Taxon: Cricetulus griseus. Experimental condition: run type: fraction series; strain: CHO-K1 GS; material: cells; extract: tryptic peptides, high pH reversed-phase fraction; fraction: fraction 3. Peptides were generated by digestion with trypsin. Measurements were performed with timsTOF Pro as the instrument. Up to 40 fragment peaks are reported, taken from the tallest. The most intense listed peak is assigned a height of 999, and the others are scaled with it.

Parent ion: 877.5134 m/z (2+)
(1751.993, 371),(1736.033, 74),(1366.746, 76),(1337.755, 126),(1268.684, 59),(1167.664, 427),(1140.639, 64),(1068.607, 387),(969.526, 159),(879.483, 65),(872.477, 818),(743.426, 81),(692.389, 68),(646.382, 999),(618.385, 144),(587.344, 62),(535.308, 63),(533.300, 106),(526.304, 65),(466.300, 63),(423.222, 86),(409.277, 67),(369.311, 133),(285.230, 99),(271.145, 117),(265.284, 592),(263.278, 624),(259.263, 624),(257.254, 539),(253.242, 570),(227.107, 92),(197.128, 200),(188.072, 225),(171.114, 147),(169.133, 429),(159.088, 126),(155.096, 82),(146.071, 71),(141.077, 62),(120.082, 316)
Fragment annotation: 587.344 [y5]; 533.300 [b2]; 646.382 [b3]; 743.426 [b4]; 872.477 [b5]; 969.526 [b6]; 1068.607 [b7]; 1167.664 [b8]; 1337.755 [b10]; 618.385 [a3]; 409.277 [int(PVVI)]; 423.222 [int(PEPV)]; 466.300 [int(PVVIG)]
First choice: [TMTpro]-NNIPEPVVIGIVW - 99%
Formula: C77[13C]7H133N17[15N]2O21; Calculated mass: 1753.0099 Da; Explained intensity: 37%; Cleavages seen: 8 of 12; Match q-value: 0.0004; Measured neutral mass: 1753.012 Da; Cleavage: one end was not made by the enzyme